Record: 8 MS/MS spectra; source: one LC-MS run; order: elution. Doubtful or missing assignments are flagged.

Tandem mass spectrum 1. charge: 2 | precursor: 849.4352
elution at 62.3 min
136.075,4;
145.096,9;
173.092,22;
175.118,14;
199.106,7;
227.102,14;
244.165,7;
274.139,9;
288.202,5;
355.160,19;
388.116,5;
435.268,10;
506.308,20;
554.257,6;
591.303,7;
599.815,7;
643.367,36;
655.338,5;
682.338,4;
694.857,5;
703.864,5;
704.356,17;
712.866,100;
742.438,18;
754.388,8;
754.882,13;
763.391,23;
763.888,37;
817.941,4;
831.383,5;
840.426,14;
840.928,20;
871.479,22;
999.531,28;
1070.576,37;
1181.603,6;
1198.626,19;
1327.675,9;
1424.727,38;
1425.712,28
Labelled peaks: nothing assigned
Match: unidentified

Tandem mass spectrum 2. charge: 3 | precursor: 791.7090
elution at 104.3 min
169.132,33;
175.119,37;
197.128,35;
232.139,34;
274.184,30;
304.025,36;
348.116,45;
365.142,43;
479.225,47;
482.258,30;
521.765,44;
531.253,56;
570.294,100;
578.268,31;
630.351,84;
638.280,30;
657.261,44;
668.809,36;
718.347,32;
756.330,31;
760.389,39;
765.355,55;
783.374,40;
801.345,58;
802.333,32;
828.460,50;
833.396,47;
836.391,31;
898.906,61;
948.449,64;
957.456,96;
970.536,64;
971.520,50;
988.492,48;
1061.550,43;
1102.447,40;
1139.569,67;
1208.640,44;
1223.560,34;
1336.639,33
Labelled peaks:
* 948.449 = y18++
* 898.906 = y17++
* 531.253 = y5+
* 765.355 = y7+
* 833.396 = y16++
* 348.116 = b3-NH3+
* 365.142 = b3+
* 175.119 = y1+
* 668.809 = y13++
* 232.139 = y2+
* 1223.560 = y12+
* 1336.639 = y13+
* 718.347 = y14++
Match: NSYLVMTEVLNADGTPHPSN[+0.9840]GR, probable
PTMs: deamidation on N20 | Calculated mass: 2372.1067 Da | Matched intensity: 31%

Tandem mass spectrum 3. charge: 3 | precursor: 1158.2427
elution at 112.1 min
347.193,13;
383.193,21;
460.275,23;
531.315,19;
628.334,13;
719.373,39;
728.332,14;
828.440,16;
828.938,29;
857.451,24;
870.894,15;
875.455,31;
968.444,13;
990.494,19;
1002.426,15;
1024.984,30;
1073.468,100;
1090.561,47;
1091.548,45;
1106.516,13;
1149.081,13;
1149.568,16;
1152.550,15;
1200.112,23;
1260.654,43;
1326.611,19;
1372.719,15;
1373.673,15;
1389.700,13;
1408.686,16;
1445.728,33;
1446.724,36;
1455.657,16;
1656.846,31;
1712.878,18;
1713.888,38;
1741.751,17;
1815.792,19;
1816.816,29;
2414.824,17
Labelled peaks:
* 1073.468 = b10+
* 1091.548 = y11+
* 719.373 = y7+
* 1713.888 = y18+
* 1446.724 = y15+
* 1656.846 = y17+
* 875.455 = y9+
* 828.938 = y17++
* 857.451 = y18++
* 1200.112 = y25++
* 460.275 = y4+
* 383.193 = internal-PGVE
* 1815.792 = b18+
* 1326.611 = b13+
* 531.315 = y5+
* 990.494 = y10+
* 1455.657 = b14+
* 1002.426 = b9+
* 870.894 = b17-H2O++
* 728.332 = b14++
* 1389.700 = y14+
* 347.193 = y3+
Match: TPGHPEYGYAPGVETTTGPLGQGITN[+0.9840]GVGMALAEK selected as M+1, possible; alternatively TPGHPEYGYAPGVETTTGPLGQ[+0.9840]GITNGVGMALAEK selected as M+1, unlikely

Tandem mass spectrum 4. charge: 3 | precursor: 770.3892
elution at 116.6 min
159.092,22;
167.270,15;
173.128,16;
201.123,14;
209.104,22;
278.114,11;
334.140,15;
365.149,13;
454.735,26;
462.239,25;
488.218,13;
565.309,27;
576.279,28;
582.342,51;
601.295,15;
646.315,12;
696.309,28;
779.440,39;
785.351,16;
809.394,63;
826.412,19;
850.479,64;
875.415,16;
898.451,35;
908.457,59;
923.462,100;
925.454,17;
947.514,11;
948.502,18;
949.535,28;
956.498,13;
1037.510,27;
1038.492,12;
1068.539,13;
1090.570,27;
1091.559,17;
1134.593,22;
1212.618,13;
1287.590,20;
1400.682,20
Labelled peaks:
* 923.462 = y8+
* 809.394 = b7+
* 908.457 = b8+
* 696.309 = b6+
* 1090.570 = b10-H2O+
* 1037.510 = y9+
* 454.735 = b8++
* 462.239 = y8++
* 209.104 = b2+
* 1287.590 = y11+
* 1400.682 = y12+
* 826.412 = y7+
* 1091.559 = b10-NH3+
* 173.128 = internal-IS-CO
* 601.295 = internal-PDFQI
* 201.123 = internal-IS
* 646.315 = internal-PGYQSL
* 278.114 = internal-YN
Match: AHPDFQIVISYNPGYQSLMK selected as M+1, probable
PTMs: none | Calculated mass: 2307.1358 Da | Matched intensity: 51%

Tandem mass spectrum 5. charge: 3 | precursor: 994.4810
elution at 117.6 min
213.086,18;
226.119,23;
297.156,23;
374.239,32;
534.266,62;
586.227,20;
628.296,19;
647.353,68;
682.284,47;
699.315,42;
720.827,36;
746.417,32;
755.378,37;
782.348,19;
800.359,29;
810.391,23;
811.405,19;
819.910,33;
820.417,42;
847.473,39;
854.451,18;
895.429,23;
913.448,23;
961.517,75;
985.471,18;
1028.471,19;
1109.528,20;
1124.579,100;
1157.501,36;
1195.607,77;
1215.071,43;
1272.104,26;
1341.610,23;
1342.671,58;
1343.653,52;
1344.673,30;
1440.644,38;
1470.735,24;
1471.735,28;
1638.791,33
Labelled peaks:
* 1124.579 = y9+
* 1195.607 = y10+
* 961.517 = y8+
* 647.353 = y5+
* 534.266 = y4+
* 1342.671 = y11+
* 682.284 = b7-NH3+
* 699.315 = b7+
* 820.417 = y15++ M+1
* 847.473 = y7+
* 1157.501 = b11+
* 819.910 = y15++
* 374.239 = y3+
* 746.417 = y6+
* 800.359 = b8+
* 1471.735 = y13+ M+1
* 1470.735 = y13+
* 895.429 = b9-H2O+
* 1341.610 = b13+
* 297.156 = internal-PAGA
* 913.448 = b9+
* 226.119 = internal-PAG
* 586.227 = b6+
* 782.348 = b8-H2O+
* 811.405 = y15-NH3++
* 1028.471 = b10+
* 213.086 = internal-PD
Match: AGNPDMLTLDEPSPAGAFAYNTVLC[+57.0215]NIK selected as M+2, confident
PTMs: carbamidomethylation on C25 | Calculated mass: 2978.4154 Da | Matched intensity: 72%

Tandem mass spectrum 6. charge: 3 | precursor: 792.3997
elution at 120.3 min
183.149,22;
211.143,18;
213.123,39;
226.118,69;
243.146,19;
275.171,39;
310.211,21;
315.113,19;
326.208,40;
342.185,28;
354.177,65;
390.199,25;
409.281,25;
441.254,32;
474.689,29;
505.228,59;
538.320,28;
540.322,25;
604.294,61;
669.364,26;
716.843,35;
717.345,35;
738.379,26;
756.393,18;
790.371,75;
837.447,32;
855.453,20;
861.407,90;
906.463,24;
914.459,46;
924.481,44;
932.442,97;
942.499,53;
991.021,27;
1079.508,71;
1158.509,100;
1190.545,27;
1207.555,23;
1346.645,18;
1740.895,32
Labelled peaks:
* 932.442 = y8+
* 861.407 = y7+
* 790.371 = y6+
* 1079.508 = y9+
* 226.118 = internal-PQ
* 354.177 = internal-PQQ
* 604.294 = y5+
* 505.228 = y4+
* 942.499 = b9+
* 924.481 = b9-H2O+
* 275.171 = y2+
* 717.345 = y12++ M+1
* 716.843 = y12++
* 441.254 = b4+
* 837.447 = b8-H2O+
* 342.185 = b3+
* 538.320 = internal-PIVVE
* 1190.545 = y10-NH3+
* 738.379 = b7-H2O+
* 669.364 = b6+
* 540.322 = b5+
* 409.281 = internal-PIVV
* 390.199 = y3+
* 1207.555 = y10+
* 183.149 = internal-PI-CO
* 310.211 = internal-PIV
* 855.453 = b8+
* 211.143 = internal-PI
* 756.393 = b7+
Match: MPIVVESVSPQQFAAWVDDQK selected as M+1, confident
PTMs: none | Calculated mass: 2373.1675 Da | Matched intensity: 75%

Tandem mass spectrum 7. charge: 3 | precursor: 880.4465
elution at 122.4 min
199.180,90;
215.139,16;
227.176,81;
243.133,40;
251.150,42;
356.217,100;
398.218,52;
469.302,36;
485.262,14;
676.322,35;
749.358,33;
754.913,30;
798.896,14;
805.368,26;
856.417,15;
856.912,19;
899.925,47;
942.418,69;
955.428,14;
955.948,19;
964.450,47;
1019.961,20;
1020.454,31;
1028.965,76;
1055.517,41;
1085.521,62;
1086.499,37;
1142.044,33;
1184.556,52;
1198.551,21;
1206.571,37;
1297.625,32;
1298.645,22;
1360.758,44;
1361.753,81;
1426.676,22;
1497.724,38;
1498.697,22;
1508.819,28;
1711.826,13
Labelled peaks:
* 356.217 = b3+
* 199.180 = a2+
* 227.176 = b2+
* 1028.965 = y18++
* 942.418 = y8+
* 1085.521 = y19++
* 1184.556 = y10+
* 899.925 = y16++
* 964.450 = y17++
* 251.150 = internal-IH
* 1055.517 = y9+
* 243.133 = internal-IE
* 1497.724 = y13+
* 1206.571 = y21++
* 469.302 = b4+
* 676.322 = y6+
* 1142.044 = y20++
* 749.358 = y13++
* 1297.625 = y11+
* 1020.454 = y18-NH3++
* 805.368 = y7+
* 1426.676 = y12+
* 1019.961 = y18-H2O++
* 955.948 = y17-NH3++
* 856.912 = y15++ M+1
* 215.139 = internal-IE-CO
* 856.417 = y15++
* 798.896 = y14++
* 955.428 = y17-H2O++
* 485.262 = internal-ELLE
* 1711.826 = y15+
Match: LIELLEESDVAEIEIHEGEESVR selected as M+1, confident
PTMs: none | Calculated mass: 2637.3021 Da | Matched intensity: 78%

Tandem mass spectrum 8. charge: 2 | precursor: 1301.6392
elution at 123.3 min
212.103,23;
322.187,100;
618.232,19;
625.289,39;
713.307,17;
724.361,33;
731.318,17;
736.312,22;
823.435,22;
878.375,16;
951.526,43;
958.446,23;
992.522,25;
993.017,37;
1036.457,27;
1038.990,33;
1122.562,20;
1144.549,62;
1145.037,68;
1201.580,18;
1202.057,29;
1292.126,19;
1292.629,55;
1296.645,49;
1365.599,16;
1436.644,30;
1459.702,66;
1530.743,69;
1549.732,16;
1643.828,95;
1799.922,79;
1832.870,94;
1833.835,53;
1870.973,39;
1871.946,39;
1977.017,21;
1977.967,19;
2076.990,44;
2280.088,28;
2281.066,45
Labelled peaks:
* 322.187 = y2+
* 1643.828 = y14+
* 1799.922 = y16+
* 1530.743 = y13+
* 1459.702 = y12+
* 1292.629 = precursor-NH3++
* 1296.645 = y11+
* 951.526 = y8+
* 625.289 = y5+
* 1870.973 = y17+
* 993.017 = y18++ M+1
* 724.361 = y6+
* 2280.088 = b23+
* 992.522 = y18++
* 958.446 = b11+
* 212.103 = b3-H2O+
* 823.435 = y7+
* 1292.126 = precursor-H2O++
* 618.232 = b7+
* 713.307 = b8-H2O+
* 731.318 = b8+
Match: AASESGDLAGVLAYTEDKVVSTDFR selected as M+1, confident
PTMs: none | Calculated mass: 2600.2606 Da | Matched intensity: 57%

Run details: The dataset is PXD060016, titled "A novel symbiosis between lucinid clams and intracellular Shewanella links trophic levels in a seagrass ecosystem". The sample: organism: Loripes orbiculatus with symbionts (Candidatus Thiodiazotropha taylori, Shewanella sp.); material: gill tissue; setting: intertidal seagrass sediment. For digestion, trypsin was used. The spectra come from Q Exactive HF, and fragmentation was by HCD.